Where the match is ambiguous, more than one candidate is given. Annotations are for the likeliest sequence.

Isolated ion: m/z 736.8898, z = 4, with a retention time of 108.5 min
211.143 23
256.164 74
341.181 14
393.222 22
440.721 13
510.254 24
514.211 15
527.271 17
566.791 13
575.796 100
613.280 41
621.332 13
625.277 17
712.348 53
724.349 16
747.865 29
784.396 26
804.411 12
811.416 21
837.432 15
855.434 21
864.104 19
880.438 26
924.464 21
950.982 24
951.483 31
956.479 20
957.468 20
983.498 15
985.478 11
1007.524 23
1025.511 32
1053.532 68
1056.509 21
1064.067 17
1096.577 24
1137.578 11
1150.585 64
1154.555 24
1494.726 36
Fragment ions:
510.254	y4
625.277	y5 +D
724.349	y6 +V
837.432	y7 +L
924.464	y8 +S
1025.511	y9 +T
1154.555	y10 +E
1494.726	y13 +PDK
747.865	y13++
804.411	y14++ +L
950.982	y17++ +GHV
1007.524	y18++ +I
1064.067	y19++ +I
1137.578	y20++ +M[+15.9949]
864.104	y24+++
256.164	b3 +AAL
341.181	internal PDK
951.483	y17++ 13C
What it could be:
* AALVGGTTM[+15.9949]IIGHVLPDKETSLVDAYEK - high
Formula: C130H214N32O43S
Theoretical neutral mass: 2943.5263 Da
Precursor error: +1.3 ppm
Share of listed intensity explained: 40%
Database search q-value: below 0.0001
From protein: Dihydropyrimidinase-related protein 5 (DPYSL5, Q9BPU6)
Residues: 88-115
Taxon: Homo sapiens
Measured neutral mass: 2943.530 Da
Order taken from the database: A1-L3, G5-T8, G12-V14, P16-K18, A25-K28
Probable second peptide in the scan: VPADTEVVC[+71.0371]APPTAYIDFAR [z=3] - y3 393.222, b6 613.280, y5 621.332, b7 712.348, y6 784.396, b8 811.416, y7 855.434, y8 956.479, y9 1053.532, y10 1150.585

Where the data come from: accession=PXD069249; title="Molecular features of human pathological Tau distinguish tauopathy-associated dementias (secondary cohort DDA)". The biological source of the sample is Homo sapiens. Protein cleavage by trypsin. Note that the data were acquired on Q Exactive HF with HCD fragmentation.